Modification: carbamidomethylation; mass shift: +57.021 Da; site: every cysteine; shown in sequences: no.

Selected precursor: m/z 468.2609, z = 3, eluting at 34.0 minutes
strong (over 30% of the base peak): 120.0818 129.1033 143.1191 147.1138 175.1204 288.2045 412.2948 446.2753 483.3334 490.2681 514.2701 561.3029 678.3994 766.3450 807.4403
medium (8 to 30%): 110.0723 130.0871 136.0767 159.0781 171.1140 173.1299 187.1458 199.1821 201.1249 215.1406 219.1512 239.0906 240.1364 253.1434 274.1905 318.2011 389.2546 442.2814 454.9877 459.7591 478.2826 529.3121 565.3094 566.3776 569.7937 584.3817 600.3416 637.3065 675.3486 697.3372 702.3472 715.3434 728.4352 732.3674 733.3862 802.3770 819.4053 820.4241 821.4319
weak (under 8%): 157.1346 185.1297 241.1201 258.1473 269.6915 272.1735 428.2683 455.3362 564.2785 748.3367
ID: KGLLATSGNDGTIR
Confidence: 90%
Other possibilities: none
PTMs: none; Explained intensity: 34%; From protein: Probable E3 ubiquitin-protein ligase HERC1 (HERC1, Q15751); Species: Homo sapiens; Residues the ladder does not order: K1-L4
Labelled peaks:
y1 175.12
y2 288.20
y3 389.25
y4 446.28
y5 561.30
y6 675.35
y7 732.37
y8 819.41
b4 412.29
b5 483.33
b6 584.38
b8 728.44
y4-H2O 428.27
y7-NH3 715.34
y8-NH3 802.38
a5 455.34

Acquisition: Species: Homo sapiens. The digestion used trypsin. The fragments were produced by HCD.